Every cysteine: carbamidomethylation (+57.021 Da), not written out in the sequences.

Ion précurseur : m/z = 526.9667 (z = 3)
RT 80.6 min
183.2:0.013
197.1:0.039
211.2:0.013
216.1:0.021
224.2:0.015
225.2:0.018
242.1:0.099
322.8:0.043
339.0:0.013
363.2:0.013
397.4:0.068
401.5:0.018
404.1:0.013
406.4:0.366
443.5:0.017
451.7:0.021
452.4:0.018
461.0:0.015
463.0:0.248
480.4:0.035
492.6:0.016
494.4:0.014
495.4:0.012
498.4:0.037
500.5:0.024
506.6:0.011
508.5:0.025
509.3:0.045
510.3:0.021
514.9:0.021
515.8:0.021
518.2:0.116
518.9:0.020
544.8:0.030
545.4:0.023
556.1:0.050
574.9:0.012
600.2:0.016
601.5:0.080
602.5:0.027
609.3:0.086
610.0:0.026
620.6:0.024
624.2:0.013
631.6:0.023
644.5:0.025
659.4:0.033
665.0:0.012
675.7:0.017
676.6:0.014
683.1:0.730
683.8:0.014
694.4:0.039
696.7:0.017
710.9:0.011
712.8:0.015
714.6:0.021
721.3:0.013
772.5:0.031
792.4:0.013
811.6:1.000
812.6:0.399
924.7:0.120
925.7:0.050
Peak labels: 545.4 [y4] | 659.4 [y5 +N] | 772.5 [y6 +L] | 508.5 [b5] | 694.4 [b7 +SV] | 518.2 [b10^2 +ILN] | 631.6 [b12^2 +NL]
Proposed peptide: K(+8.01)DANASVILNNLYK(+8.01), probability 70%
Precursor neutral mass: 1577.878 Da

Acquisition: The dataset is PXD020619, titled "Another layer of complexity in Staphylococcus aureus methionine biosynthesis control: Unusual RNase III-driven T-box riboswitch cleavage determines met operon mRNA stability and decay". Sampled organism(s): Staphylococcus aureus subsp. aureus str. Newman. The proteins were cleaved with trypsin. Fragmentation method: CID. Fragment masses are of low resolution, good to about 0.5 m/z.